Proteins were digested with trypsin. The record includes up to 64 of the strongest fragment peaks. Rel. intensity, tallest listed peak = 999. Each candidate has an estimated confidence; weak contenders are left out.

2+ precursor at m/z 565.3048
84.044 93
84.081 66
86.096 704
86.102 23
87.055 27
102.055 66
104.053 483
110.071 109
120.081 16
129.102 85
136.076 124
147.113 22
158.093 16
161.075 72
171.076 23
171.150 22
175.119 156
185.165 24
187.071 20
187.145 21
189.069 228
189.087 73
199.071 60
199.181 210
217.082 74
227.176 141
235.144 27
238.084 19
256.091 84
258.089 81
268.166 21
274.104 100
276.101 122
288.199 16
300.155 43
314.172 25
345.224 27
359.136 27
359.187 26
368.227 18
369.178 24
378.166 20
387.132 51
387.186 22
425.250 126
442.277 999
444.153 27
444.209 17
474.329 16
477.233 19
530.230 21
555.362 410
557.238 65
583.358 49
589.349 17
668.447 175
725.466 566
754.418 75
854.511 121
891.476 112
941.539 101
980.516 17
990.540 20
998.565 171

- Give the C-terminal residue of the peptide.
  R, that is, arginine.

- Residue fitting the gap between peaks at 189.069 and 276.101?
  It works out to 87.032, which fits serine (S) (residue mass 87.032).

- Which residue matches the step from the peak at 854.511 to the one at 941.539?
  The gap is 87.028, which matches serine (S), residue mass 87.032.

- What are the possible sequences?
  {"MGSEGLIPGLR": 0.99}

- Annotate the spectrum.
  84.044: imm(E-H2O), 86.096: imm(L/I), 102.055: imm(E), 104.053: imm(M), 158.093: y1-NH3, 161.075: a2, 175.119: y1, 187.071: EG internal, 189.069: b2, 189.087: SE-CO internal, 199.071: SE-H2O internal, 199.181: LI-CO internal, 217.082: SE internal, 227.176: LI internal, 256.091: GSE-H2O internal, 258.089: b3-H2O, 268.166: IPG internal, 274.104: GSE internal, 276.101: b3, 288.199: y2, 300.155: EGL internal, 345.224: y3, 387.132: b4-H2O, 387.186: SEGL internal, 425.250: y4-NH3, 442.277: y4, 444.153: b5-H2O, 555.362: y5, 557.238: b6-H2O, 668.447: y6, 725.466: y7, 854.511: y8, 941.539: y9, 998.565: y10

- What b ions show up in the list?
  b2 and b3.

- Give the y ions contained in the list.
  y1, y2, y3, y4, y5, y6, y7, y8, y9 and y10.